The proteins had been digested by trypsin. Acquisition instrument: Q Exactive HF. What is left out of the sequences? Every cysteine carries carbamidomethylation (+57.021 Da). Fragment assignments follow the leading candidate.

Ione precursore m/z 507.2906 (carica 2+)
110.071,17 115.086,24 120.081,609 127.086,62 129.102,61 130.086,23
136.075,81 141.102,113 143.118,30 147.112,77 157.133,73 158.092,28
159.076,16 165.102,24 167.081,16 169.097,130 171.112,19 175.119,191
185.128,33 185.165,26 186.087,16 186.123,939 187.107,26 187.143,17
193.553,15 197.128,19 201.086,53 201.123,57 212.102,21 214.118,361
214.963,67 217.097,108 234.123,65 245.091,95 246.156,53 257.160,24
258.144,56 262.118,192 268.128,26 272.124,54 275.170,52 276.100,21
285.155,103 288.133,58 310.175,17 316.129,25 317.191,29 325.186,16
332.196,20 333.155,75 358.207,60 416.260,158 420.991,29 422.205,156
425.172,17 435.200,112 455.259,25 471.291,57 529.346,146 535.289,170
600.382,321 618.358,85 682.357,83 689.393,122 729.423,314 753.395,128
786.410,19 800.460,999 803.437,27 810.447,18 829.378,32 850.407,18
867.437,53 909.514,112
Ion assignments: 175.119 -> y1 +R | 246.156 -> y2 +A | 317.191 -> y3 +A | 416.260 -> y4 +V | 529.346 -> y5 +I | 600.382 -> y6 +A | 729.423 -> y7 +E | 800.460 -> y8 +A | 214.118 -> b2 +NV | 285.155 -> b3 +A | 158.092 -> y1-NH3 | 268.128 -> b3-NH3 | 186.123 -> a2 | 257.160 -> a3 | 143.118 -> int VA-CO | 157.133 -> int AI-CO | 171.112 -> int VA | 185.128 -> int AI | 201.086 -> int AE | 272.124 -> int AEA
Sequences that fit: {"NVAEAIVAAR": "99%"}
Modified residues: none
Molecular formula: C43H76N14O14
Theoretical neutral mass: 1012.5665 Da
Intensity explained: 52%
Bond coverage: 8 of 9
Probable co-eluting peptide: FNAFIM(ox)QK, charge 2, m/z 507.76; its peaks: 147.112 -> y1 | 262.118 -> b2 | 275.170 -> y2 | 333.155 -> b3 | 422.205 -> y3 | 535.289 -> y4 | 682.357 -> y5 | 753.395 -> y6 | 867.437 -> y7